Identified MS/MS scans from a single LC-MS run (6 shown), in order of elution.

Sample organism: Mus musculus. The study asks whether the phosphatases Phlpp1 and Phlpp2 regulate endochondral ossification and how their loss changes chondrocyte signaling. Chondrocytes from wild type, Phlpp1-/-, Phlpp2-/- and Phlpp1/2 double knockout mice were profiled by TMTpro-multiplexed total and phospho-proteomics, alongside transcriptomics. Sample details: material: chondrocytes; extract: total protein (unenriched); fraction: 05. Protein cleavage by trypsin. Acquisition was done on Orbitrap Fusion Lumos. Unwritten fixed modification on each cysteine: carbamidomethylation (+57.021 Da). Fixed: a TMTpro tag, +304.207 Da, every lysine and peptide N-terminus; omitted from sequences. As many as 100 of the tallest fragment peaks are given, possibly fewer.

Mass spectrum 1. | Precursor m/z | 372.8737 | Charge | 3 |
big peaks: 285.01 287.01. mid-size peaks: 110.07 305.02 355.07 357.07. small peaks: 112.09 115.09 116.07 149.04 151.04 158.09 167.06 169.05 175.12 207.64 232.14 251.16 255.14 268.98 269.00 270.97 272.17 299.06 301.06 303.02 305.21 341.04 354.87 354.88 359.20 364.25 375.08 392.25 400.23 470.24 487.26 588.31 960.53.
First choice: SHTQSPR
Confidence: 90%
Assigned peaks: {"110.07": "imm. H", "112.09": "imm. R-NH3", "158.09": "y1-NH3", "175.12": "y1", "255.14": "y2-NH3", "272.17": "y2", "305.21": "intact tag", "359.20": "y3", "364.25": "a1", "392.25": "b1", "470.24": "y4-NH3", "487.26": "y4", "588.31": "y5"}

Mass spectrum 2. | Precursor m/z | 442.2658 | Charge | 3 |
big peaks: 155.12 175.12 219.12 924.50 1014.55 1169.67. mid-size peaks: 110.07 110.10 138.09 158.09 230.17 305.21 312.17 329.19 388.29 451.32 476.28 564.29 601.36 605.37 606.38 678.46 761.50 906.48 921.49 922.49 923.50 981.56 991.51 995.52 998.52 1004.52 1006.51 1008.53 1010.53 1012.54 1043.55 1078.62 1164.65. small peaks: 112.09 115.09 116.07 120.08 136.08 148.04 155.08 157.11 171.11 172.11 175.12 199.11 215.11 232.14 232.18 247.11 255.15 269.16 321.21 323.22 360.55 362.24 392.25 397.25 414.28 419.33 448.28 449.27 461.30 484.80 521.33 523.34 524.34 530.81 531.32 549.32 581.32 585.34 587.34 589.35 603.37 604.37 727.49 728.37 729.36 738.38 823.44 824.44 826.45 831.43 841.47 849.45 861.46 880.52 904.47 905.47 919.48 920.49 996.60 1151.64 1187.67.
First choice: SGDKPGR
Confidence: 90%
Assigned peaks: {"112.09": "imm. R-NH3", "157.11": "y1-H2O", "158.09": "y1-NH3", "175.12": "y1", "215.11": "y2-NH3", "232.14": "y2", "305.21": "intact tag", "312.17": "y3-NH3", "329.19": "y3", "392.25": "b1", "449.27": "b2", "564.29": "b3", "761.50": "y4", "996.60": "b4"}

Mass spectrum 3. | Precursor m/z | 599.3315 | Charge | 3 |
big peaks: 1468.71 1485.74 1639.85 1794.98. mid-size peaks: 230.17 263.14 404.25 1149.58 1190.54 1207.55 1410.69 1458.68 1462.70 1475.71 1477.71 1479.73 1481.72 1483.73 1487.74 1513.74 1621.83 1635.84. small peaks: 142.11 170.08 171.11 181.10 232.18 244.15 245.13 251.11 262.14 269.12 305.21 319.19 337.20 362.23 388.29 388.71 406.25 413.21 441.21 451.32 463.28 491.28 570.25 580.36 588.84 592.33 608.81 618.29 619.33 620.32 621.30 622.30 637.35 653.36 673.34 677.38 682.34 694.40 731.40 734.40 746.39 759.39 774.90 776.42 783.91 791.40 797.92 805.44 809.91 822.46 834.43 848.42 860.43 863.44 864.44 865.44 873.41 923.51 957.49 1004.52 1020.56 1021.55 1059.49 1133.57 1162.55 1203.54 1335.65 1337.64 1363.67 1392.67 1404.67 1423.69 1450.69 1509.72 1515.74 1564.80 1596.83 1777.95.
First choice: GEERPTQNEK
Confidence: 90%
Assigned peaks: {"305.21": "intact tag", "362.23": "b1", "388.71": "b4(2+)", "451.32": "y1", "463.28": "a2", "491.28": "b2", "580.36": "y2", "588.84": "y7(2+)", "592.33": "a3", "608.81": "b8(2+)", "620.32": "b3", "653.36": "y8(2+)", "673.34": "b9(2+)", "677.38": "y3-NH3", "694.40": "y3", "759.39": "b4-NH3", "776.42": "b4", "805.44": "y4-NH3", "822.46": "y4", "923.51": "y5", "957.49": "b6-NH3", "1020.56": "y6"}

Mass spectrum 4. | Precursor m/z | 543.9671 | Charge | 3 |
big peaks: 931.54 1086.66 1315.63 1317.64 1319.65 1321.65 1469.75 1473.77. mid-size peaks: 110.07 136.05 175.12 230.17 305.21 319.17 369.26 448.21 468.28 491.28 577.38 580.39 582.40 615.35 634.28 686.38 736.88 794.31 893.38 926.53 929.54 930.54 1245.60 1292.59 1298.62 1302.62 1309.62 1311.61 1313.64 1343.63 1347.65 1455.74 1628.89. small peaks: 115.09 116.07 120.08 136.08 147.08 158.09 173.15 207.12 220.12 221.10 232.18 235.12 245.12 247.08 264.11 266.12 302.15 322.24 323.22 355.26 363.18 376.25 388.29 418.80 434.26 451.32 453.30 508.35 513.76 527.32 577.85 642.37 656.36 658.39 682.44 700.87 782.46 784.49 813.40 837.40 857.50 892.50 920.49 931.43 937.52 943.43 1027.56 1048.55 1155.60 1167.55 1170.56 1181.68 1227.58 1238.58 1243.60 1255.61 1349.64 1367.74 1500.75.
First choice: KVCGEEGSR
Confidence: 90%
Assigned peaks: {"158.09": "y1-NH3", "175.12": "y1", "245.12": "y2-NH3", "302.15": "y3-NH3", "305.21": "intact tag", "319.17": "y3", "369.26": "b1(2+)", "418.80": "b2(2+)", "448.21": "y4", "527.32": "b4(2+)", "634.28": "y6", "656.36": "b6(2+)", "794.31": "y7", "893.38": "y8"}

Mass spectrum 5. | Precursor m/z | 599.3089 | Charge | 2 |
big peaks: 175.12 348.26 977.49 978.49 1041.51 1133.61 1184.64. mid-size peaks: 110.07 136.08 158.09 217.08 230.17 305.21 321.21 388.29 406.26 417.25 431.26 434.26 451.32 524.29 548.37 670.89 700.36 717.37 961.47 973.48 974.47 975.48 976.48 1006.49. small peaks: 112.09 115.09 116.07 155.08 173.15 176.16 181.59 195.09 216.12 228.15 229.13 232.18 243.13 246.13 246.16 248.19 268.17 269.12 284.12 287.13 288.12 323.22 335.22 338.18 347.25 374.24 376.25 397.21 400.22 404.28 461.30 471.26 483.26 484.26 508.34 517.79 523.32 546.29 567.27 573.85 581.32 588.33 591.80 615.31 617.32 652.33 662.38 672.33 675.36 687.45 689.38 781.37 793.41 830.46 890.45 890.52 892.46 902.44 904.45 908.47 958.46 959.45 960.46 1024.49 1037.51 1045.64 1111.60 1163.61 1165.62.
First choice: EM[Oxidation]AELER
Confidence: 90%
Assigned peaks: {"112.09": "imm. R-NH3", "158.09": "y1-NH3", "175.12": "y1", "287.13": "y2-NH3", "305.21": "intact tag", "400.22": "y3-NH3", "406.26": "a1", "417.25": "y3", "434.26": "b1", "546.29": "y4", "588.33": "b3-CH4SO", "617.32": "y5", "652.33": "b3", "700.36": "y6-CH4SO", "717.37": "b4-CH4SO", "781.37": "b4", "830.46": "b5-CH4SO"}

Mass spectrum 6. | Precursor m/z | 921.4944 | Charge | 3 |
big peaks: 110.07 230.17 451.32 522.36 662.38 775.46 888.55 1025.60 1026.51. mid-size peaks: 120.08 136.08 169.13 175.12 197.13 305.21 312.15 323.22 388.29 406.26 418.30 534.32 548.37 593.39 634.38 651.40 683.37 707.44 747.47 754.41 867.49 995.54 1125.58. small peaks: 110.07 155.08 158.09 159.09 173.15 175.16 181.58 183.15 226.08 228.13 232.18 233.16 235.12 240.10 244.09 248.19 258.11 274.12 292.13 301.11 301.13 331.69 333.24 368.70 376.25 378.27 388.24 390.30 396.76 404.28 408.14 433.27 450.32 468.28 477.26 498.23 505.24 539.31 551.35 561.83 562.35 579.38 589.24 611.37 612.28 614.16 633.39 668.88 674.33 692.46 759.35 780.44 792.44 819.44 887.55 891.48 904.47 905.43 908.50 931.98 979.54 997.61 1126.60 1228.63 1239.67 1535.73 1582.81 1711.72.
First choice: TQQLLHPVDWNFAQEEAK
Confidence: 99%
Assigned peaks: {"110.07": "imm. H", "120.08": "imm. F", "159.09": "imm. W", "169.13": "internal PV-CO", "197.13": "internal PV", "235.12": "internal HP", "240.10": "internal QE-H2O", "258.11": "internal QE", "301.13": "internal WN", "305.21": "intact tag", "312.15": "internal PVD", "378.27": "a1", "406.26": "b1", "451.32": "y1", "498.23": "internal PVDW", "522.36": "y2", "534.32": "b2", "561.83": "b7(2+)", "611.37": "b8(2+)", "612.28": "internal PVDWN", "633.39": "y3-H2O", "634.38": "a3", "651.40": "y3", "662.38": "b3", "668.88": "b9(2+)", "747.47": "a4", "759.35": "internal PVDWNF", "775.46": "b4", "780.44": "y4", "888.55": "b5", "891.48": "y5-NH3", "908.50": "y5", "979.54": "y6", "997.61": "a6", "1025.60": "b6", "1126.60": "y7"}
Apparently also in the isolation window: YAGSALQYEDVGTAVQNLQK (3+, m/z 921.83): b2 539.31, y2 579.38, b4 683.37, y3 692.46, b5 754.41, b6 867.49, b7 995.54